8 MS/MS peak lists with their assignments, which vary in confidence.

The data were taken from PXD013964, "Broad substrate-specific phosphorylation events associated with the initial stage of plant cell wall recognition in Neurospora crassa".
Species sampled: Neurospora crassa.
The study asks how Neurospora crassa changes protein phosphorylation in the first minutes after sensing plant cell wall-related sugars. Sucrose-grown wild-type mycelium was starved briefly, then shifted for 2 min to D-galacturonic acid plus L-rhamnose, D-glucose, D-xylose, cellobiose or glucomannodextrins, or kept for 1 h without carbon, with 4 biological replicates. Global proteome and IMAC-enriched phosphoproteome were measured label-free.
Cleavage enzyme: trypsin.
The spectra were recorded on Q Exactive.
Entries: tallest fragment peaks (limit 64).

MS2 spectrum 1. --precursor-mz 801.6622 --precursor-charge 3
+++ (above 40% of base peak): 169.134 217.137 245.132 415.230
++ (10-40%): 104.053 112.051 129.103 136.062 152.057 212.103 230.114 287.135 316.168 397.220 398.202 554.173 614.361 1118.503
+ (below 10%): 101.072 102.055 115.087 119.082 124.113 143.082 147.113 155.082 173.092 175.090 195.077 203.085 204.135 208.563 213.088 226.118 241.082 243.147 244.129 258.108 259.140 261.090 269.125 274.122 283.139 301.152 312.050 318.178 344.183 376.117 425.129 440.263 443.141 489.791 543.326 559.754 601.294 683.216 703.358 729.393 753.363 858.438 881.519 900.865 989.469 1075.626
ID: LMAATQEES[Phospho]DEEMEDAKPNGK
ID confidence: medium
Also possible: LMAAT[Phospho]QEESDEEMEDAKPNGK (very low)
Localization is not certain.
Fragment assignments (best match): 101.07 [imm. Q], 102.06 [imm. E], 104.05 [imm. M], 115.09 [int. AA-28], 129.10 [y1-18], 143.08 [int. AA], 147.11 [y1], 155.08 [int. AT-18], 173.09 [int. AT], 175.09 [int. MA-28], 203.09 [int. MA], 204.14 [y2], 212.10 [int. PN], 217.14 [a2], 226.12 [int. AAT-18], 230.11 [int. TQ], 244.13 [int. AAT], 245.13 [b2], 258.11 [int. QE], 261.09 [int. EM], 269.13 [int. PNG], 274.12 [int. MAA], 301.15 [y3-17], 316.17 [b3], 318.18 [y3], 376.12 [int. MED], 397.22 [y4-18], 398.20 [y4-17], 415.23 [y4], 543.33 [y5], 559.75 [y10(2+)], 614.36 [y6], 729.39 [y7], 858.44 [y8], 989.47 [y9], 1118.50 [y10]

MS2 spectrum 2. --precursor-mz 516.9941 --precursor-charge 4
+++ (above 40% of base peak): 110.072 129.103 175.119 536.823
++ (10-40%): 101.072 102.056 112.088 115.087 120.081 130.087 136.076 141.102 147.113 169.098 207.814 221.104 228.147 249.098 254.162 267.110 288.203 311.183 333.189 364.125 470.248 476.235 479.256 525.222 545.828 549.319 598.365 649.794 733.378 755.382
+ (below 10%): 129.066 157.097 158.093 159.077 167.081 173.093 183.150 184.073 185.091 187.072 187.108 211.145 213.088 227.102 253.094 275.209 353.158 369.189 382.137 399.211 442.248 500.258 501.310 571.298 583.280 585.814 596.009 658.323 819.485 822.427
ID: RAT[Phospho]PEKSGFGAQPSATSHR
ID confidence: fairly high
Also possible: RATPEKS[Phospho]GFGAQPSATSHR (very low)
Localization is not certain.
Fragment assignments (best match): 101.07 [imm. Q], 102.06 [imm. E], 110.07 [imm. H], 112.09 [imm. R-17], 120.08 [imm. F], 158.09 [y1-17], 175.12 [y1], 228.15 [b2], 311.18 [b3-98], 333.19 [b6-98(2+)], 369.19 [y7-18(2+)], 399.21 [y3], 500.26 [y4], 571.30 [y5], 658.32 [y6], 755.38 [y7]

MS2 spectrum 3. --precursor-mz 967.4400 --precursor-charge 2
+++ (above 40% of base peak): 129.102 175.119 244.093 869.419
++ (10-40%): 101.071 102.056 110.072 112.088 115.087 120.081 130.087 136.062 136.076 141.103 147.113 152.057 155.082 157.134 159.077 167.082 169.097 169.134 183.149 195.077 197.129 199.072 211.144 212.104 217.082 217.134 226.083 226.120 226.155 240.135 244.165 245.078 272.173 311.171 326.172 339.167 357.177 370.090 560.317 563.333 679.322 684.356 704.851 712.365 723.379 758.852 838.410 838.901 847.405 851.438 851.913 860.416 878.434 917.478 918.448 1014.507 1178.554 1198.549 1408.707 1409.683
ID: ENLAPLDS[Phospho]YQYAQSVR
ID confidence: high
Also possible: none found
Fragment assignments: 101.07 [imm. Q], 102.06 [a1], 112.09 [imm. R-17], 136.08 [imm. Y], 175.12 [y1], 226.08 [b2-18], 244.09 [b2], 326.17 [int. PLD], 339.17 [b3-18], 357.18 [b3], 560.32 [y5], 704.85 [y12-98(2+)], 723.38 [y6], 851.44 [y7], 918.45 [precursor-98(2+)], 1014.51 [y8], 1198.55 [y10-98]

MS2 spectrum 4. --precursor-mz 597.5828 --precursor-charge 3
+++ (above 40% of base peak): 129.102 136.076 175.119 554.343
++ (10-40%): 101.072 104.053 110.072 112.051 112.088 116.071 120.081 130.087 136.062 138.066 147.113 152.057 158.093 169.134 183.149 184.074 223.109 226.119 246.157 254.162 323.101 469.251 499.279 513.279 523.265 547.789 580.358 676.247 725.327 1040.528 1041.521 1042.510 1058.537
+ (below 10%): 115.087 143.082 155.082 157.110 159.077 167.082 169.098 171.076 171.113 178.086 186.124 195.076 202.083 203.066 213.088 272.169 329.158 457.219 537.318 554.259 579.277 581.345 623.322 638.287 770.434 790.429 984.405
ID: RPS[Phospho]DSAIGSDSDGSFGR
ID confidence: medium
Also possible: RPSDS[Phospho]AIGSDSDGSFGR (very low)
Localization is not certain.
Fragment assignments (best match): 112.09 [imm. R-17], 120.08 [imm. F], 157.11 [y1-18], 158.09 [y1-17], 175.12 [y1], 254.16 [b2], 523.27 [y5], 638.29 [y6], 676.25 [b6-18], 725.33 [y7], 984.41 [y10]

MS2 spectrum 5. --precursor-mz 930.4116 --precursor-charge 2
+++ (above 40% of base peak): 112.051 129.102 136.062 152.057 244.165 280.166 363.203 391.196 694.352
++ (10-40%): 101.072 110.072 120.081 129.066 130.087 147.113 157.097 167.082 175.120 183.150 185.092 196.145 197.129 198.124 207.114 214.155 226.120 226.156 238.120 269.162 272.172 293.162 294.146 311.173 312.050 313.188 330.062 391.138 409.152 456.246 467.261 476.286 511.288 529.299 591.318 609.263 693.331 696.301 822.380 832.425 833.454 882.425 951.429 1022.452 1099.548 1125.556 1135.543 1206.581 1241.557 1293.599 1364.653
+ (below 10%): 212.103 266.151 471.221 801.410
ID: QIS[Phospho]PLSTSGNVSPTS[Phospho]PK
ID confidence: medium
Also possible: QIS[Phospho]PLSTSGNVS[Phospho]PTSPK (very low)
Localization is not certain.
Fragment assignments (best match): 101.07 [a1], 129.10 [y1-18], 130.09 [y1-17], 147.11 [y1], 214.16 [a2], 226.16 [y2-18], 244.17 [y2], 311.17 [b3-98], 313.19 [y3-98], 391.14 [b3-18], 409.15 [b3], 511.29 [y5-98], 609.26 [y5], 696.30 [y6], 951.43 [b9], 1241.56 [y12]

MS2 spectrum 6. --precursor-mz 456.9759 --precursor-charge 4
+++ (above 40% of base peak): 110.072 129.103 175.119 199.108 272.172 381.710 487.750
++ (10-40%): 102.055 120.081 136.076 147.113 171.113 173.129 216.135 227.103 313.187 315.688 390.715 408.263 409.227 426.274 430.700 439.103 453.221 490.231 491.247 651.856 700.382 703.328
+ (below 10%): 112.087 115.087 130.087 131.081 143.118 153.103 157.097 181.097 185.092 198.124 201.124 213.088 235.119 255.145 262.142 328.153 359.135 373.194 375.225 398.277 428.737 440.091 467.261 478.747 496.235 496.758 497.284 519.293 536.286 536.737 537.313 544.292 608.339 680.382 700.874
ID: TPEPSKLPDHRQS[Phospho]PR
ID confidence: high
Also possible: none found
Fragment assignments: 102.06 [imm. E], 110.07 [imm. H], 112.09 [imm. R-17], 157.10 [int. PS-28], 171.11 [a2], 175.12 [y1], 181.10 [b2-18], 185.09 [int. PS], 198.12 [int. SK-18], 199.11 [b2], 213.09 [int. PD], 216.14 [int. SK], 227.10 [int. PE], 255.15 [y2-17], 272.17 [y2], 313.19 [int. PSK], 328.15 [b3], 381.71 [y6-98(2+)], 426.27 [int. PSKL], 430.70 [y6(2+)], 487.75 [y8-98(2+)], 536.74 [y8(2+)], 544.29 [y9-98(2+)], 608.34 [y10-98(2+)], 651.86 [y11-98(2+)], 700.38 [y12-98(2+)]

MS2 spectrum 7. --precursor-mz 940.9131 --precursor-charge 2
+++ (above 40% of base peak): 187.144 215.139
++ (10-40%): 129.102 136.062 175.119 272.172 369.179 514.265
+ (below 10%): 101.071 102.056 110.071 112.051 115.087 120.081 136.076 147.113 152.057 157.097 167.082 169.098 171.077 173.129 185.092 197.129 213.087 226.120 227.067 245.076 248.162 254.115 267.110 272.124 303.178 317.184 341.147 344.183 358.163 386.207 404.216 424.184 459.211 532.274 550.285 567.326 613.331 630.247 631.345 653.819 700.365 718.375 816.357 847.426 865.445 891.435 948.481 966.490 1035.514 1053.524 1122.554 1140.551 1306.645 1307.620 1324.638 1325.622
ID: TLEDPSSSTFSVGASS[Phospho]TK
ID confidence: low
Also possible: TLEDPSSSTFSVGAS[Phospho]STK (very low)
Localization is not certain.
Fragment assignments (best match): 102.06 [imm. E], 120.08 [imm. F], 129.10 [y1-18], 147.11 [y1], 157.10 [int. VG], 167.08 [int. PS-18], 185.09 [int. PS], 187.14 [a2], 197.13 [b2-18], 213.09 [int. DP], 215.14 [b2], 227.07 [int. ED-18], 245.08 [int. ED], 248.16 [y2], 254.12 [int. PSS-18], 272.12 [int. PSS], 317.18 [y3-98], 344.18 [b3], 358.16 [int. LED], 404.22 [y4-98], 459.21 [b4], 532.27 [y6-98], 630.25 [y6], 631.35 [y7-98], 718.38 [y8-98], 816.36 [y8], 865.45 [y9-98], 966.49 [y10-98], 1053.52 [y11-98], 1140.55 [y12-98], 1324.64 [y14-98]

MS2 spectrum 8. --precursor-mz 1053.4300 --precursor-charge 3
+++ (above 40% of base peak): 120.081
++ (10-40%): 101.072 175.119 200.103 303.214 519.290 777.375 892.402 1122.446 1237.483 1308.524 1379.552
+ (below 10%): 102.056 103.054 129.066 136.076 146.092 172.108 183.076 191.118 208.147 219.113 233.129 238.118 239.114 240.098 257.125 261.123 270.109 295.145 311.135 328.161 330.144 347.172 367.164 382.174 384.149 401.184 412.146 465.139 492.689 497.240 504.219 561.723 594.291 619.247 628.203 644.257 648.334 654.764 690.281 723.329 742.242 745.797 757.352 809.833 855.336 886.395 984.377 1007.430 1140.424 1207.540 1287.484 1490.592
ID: YPS[Phospho]AENLESSFFAQQAADDDDEESEKR
ID confidence: high
Also possible: none found
Fragment assignments: 101.07 [imm. Q], 102.06 [imm. E], 120.08 [imm. F], 136.08 [imm. Y], 172.11 [int. AQ-28], 175.12 [y1], 191.12 [int. FA-28], 200.10 [int. AQ], 219.11 [int. FA], 233.13 [a2], 257.13 [int. QQ], 261.12 [b2], 295.15 [int. FF], 303.21 [y2], 328.16 [int. AQQ], 330.14 [b3-98], 347.17 [int. FAQ], 382.17 [int. SFF], 401.18 [b4-98], 465.14 [int. PS[Phospho]AE], 504.22 [y8(2+)], 519.29 [y4], 561.72 [y9(2+)], 619.25 [y10(2+)], 628.20 [b5], 648.33 [y5], 654.76 [y11(2+)], 690.28 [y12(2+)], 742.24 [b6], 745.80 [y13-17(2+)], 757.35 [b7-98], 777.38 [y6], 809.83 [y14-17(2+)], 855.34 [b7], 886.40 [b8-98], 892.40 [y7], 984.38 [b8], 1007.43 [y8], 1122.45 [y9], 1140.42 [b10-18], 1207.54 [b11-98], 1237.48 [y10], 1287.48 [b11-18], 1308.52 [y11], 1379.55 [y12], 1490.59 [y13-17]